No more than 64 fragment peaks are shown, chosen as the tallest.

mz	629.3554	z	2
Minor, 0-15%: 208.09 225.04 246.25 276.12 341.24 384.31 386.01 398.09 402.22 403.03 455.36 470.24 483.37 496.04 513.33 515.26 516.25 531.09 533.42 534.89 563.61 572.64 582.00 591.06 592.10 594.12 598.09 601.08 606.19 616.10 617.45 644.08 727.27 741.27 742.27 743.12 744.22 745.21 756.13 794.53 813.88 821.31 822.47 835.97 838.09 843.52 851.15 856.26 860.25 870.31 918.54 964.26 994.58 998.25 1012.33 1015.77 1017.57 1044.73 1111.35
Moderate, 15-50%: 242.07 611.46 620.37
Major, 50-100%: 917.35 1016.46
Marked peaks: y10 = 1016.46, y9 = 917.35, b2 = 242.07, precursor-H2O 2+ = 620.37, b3 = 341.24, y8 = 860.25, b11 = 1111.35, b10 = 1012.33, y5 = 531.09, b8 = 856.26, b5-NH3 = 496.04, b2-NH3 = 225.04, y4 = 402.22, y6 = 644.08, y10 M+1 = 1017.57, b4 = 398.09, y9 M+1 = 918.54, y4 M+1 = 403.03
Call: LQVGDTIEGVVK [secure, 99%]
Modifications: none
Molecular formula: C55H96N14O19
Precursor error: -1.1 ppm
Explained intensity: 58%
Cleavages seen: 8 of 11
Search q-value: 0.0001
Precursor neutral mass: 1256.696 Da
Residues the ladder does not order: L1-Q2, D5-T6, G9-V10

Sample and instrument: Proteins were subjected to digestion with trypsin. Note that the data were acquired on Orbitrap Fusion Lumos with CID fragmentation. Fragments were measured at unit resolution, so match them within 0.5 m/z.